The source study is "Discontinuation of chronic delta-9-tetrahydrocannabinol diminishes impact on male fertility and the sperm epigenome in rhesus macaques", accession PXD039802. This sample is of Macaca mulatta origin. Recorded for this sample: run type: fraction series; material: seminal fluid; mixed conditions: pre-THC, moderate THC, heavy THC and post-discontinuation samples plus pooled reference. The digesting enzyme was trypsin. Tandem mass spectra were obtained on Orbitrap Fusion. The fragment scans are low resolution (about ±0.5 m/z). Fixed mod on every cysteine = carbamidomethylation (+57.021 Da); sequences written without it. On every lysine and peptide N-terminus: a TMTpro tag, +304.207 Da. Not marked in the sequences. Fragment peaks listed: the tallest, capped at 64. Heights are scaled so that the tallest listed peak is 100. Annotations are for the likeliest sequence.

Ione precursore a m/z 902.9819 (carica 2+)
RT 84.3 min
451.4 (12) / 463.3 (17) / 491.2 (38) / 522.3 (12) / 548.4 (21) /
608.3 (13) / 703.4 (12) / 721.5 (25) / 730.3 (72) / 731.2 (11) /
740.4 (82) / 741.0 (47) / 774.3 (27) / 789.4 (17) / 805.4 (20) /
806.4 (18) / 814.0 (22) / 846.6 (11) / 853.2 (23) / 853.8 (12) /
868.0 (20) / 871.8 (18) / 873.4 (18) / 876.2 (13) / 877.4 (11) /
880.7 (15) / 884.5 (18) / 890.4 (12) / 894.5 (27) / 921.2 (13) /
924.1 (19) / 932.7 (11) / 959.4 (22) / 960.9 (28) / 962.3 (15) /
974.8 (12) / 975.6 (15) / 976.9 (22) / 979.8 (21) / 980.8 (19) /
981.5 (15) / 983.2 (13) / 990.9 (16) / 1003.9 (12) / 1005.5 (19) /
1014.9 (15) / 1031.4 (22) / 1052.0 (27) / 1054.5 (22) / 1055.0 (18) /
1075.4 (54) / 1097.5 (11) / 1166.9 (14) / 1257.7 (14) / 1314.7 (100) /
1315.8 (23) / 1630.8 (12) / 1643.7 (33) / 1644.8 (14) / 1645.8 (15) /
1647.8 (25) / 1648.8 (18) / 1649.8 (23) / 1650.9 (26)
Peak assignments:
  730.3 y(7)
  1031.4 y(10)
  1257.7 y(12)
  1314.7 y(13)
  491.2 b(1)
  548.4 b(2)
  774.3 b(4)
  873.4 b(5)
  1075.4 b(7)
  1630.8 b(13)
  463.3 a(1)
  731.2 y(7) isotope
  1315.8 y(13) isotope
Best candidate: WGPEVSDNGGLTLR (0.99)
Chemical formula: C73[13C]7H126N20[15N]2O25 | Monoisotopic mass: 1803.9440 Da | Error: +2.9 ppm | Neutral mass: 1803.949 Da